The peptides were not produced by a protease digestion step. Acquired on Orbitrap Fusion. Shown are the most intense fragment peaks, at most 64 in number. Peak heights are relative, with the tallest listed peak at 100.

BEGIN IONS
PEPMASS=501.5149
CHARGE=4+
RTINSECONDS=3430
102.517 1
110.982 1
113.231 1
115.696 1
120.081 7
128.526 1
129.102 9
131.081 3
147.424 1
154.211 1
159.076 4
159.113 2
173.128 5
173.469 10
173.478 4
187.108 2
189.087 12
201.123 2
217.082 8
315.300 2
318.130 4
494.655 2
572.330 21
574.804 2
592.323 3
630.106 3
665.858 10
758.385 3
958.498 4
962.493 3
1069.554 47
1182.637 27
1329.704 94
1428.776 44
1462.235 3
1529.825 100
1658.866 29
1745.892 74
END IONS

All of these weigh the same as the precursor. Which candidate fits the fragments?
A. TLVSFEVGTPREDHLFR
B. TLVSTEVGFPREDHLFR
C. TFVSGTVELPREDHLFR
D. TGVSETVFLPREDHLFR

Option D: TGVSETVFLPREDHLFR.

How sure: confident, 99%
Ions assigned: y4 = 572.330; y8 = 1069.554; y9 = 1182.637; y10 = 1329.704; y11 = 1428.776; y12 = 1529.825; y13 = 1658.866; y14 = 1745.892; b2 = 159.076; a2 = 131.081; VS-CO internal = 159.113; TV-CO internal = 173.128; VS internal = 187.108; SE-CO internal = 189.087; TV internal = 201.123; SE internal = 217.082; SET internal = 318.130; Imm-F = 120.081